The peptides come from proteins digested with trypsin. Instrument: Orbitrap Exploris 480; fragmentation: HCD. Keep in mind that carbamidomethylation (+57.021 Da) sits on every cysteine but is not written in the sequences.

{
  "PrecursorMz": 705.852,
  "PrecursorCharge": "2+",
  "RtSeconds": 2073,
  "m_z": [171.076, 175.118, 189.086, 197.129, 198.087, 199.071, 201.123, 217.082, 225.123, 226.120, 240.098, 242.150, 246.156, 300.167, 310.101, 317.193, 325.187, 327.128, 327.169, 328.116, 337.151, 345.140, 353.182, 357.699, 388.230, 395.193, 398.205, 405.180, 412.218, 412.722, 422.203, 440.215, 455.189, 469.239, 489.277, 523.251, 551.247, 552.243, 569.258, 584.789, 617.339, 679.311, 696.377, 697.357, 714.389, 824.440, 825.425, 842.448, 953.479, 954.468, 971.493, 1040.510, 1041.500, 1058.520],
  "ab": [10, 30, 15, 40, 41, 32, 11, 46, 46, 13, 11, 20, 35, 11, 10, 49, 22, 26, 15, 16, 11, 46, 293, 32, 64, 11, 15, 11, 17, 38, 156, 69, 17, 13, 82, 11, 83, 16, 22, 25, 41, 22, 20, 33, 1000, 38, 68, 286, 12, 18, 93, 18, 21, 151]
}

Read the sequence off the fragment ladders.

The 2+ precursor at m/z 705.852 corresponds to a neutral mass of 1409.689 Da.

y series from the C-terminal end, starting value H2O + H+ (19.018):
y1 175.118: +156.100 = R
y2 246.156: +71.038 = A
y3 317.193: +71.037 = A
y4 388.230: +71.037 = A
y5 489.277: +101.047 = T
y6 617.339: +128.062 = Q
y7 714.389: +97.050 = P
y8 842.448: +128.059 = Q
y9 971.493: +129.045 = E
y10 1058.520: +87.027 = S
Subtract the last y ion from the whole peptide (MH+): 352.18 = a gap, left open

b series, N-terminal end first, starting from the mass of a proton (1.007):
b? 225.123: +224.116 = a gap, left open
b? 353.182: +128.059 = Q
b? 440.215: +87.033 = S
b? 569.258: +129.043 = E

From these steps alone: <224.116>QSEQPQTAAAR.

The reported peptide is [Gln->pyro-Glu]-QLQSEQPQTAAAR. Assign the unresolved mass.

[Gln->pyro-Glu]-QL weighs 224.116, for the gap of 224.116.
Whole peptide: calculated 1409.690 Da, measured 1409.689.

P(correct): 99%
What each peak is:
mz,ion
175.118,y1
189.086,int SE-CO
197.129,a2
199.071,int SE-H2O
217.082,int SE
225.123,b2
226.120,int QP
242.150,int LQ
246.156,y2
300.167,y3-NH3
317.193,y3
325.187,a3
327.128,int QSE-H2O
327.169,int PQT
345.140,int QSE
353.182,b3
357.699,y7++
388.230,y4
398.205,int PQTA
412.218,a4
412.722,y8-H2O++
422.203,b4-H2O
440.215,b4
469.239,int PQTAA
489.277,y5
551.247,b5-H2O
569.258,b5
584.789,y11-H2O++
617.339,y6
679.311,b6-H2O
696.377,y7-H2O
697.357,y7-NH3
714.389,y7
824.440,y8-H2O
825.425,y8-NH3
842.448,y8
953.479,y9-H2O
954.468,y9-NH3
971.493,y9
1040.510,y10-H2O
1041.500,y10-NH3
1058.520,y10